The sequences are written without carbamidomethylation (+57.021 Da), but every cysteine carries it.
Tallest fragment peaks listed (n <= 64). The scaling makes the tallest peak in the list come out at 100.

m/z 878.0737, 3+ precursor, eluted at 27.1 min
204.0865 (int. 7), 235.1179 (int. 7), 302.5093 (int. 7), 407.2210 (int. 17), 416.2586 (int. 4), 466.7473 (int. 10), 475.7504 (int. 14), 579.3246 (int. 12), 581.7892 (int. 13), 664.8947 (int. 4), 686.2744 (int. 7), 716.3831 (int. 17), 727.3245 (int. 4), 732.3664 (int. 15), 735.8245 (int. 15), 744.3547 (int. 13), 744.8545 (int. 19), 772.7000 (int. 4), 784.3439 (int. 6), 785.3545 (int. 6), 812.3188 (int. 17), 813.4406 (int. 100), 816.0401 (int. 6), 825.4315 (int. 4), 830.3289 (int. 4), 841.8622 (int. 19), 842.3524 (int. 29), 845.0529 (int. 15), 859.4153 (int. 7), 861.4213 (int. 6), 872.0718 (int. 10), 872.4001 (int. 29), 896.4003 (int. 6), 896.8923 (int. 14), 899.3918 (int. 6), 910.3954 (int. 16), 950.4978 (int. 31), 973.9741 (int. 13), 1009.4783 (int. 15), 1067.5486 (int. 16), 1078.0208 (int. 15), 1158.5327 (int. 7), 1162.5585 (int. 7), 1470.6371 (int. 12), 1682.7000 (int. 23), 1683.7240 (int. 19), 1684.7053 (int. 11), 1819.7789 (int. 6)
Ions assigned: y4 at 416.2586, y5 +Y at 579.3246, y6 +H at 716.3831, y7 +P at 813.4406, y7++ at 407.2210, y8 +H at 950.4978, y8++ at 475.7504, y10 +PD at 1162.5585, y10++ at 581.7892, y17++ at 973.9741, y18++ +A at 1009.4783, y19++ +H at 1078.0208, y21+++ +MC at 816.0401, y22+++ +S at 845.0529, b6 at 686.2744, b8 +GR at 899.3918, b13 at 1470.6371, b13++ at 735.8245, b14++ +P at 784.3439, b15 +D at 1682.7000, b15++ at 841.8622, b16 +H at 1819.7789, b16++ at 910.3954, b20++ at 1158.5327, prec-H2O+++ at 872.0718, prec-NH3+++ at 872.4001, HP internal at 235.1179
Best hit: VSMCHAGRPWSSNPDHPHYVAAR - high
Mods: only the fixed ones | Formula: C113H166N38O32S2 | Theoretical neutral mass: 2631.1972 Da | Precursor mass error: +0.8 ppm | Backbone bonds with an ion: 14 of 22 | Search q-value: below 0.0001 | Source protein: Peptidase M20 dimerisation domain-containing protein (A0A7M7HCK2) | Residues: 380-402 | Taxon: Nasonia vitripennis | Precursor neutral mass: 2631.199 Da | Order not shown by the fragments: M3-C4, G7-R8, P9-N13, A21-R23

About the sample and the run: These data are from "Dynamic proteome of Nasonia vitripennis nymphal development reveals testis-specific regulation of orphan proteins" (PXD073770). The sample was obtained from Nasonia vitripennis. The protease here was trypsin. The experiment used Q Exactive HF as its mass spectrometer.